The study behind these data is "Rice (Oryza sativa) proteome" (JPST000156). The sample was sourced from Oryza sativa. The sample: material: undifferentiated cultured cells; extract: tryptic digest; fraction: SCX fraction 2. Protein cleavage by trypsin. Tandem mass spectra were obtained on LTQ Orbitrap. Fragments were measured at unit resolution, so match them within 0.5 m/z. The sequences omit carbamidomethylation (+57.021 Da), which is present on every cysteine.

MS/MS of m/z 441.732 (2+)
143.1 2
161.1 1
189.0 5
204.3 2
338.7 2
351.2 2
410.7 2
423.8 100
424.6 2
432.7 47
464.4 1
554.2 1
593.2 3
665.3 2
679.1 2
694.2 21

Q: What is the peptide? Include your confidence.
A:
1. STTELFGK, 99%

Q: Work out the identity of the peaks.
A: 351.2 [y3], 593.2 [y5], 694.2 [y6], 189.0 [b2], 338.7 [y6-H2O^2], 432.7 [precursor-H2O^2]

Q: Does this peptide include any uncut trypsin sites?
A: No missed sites.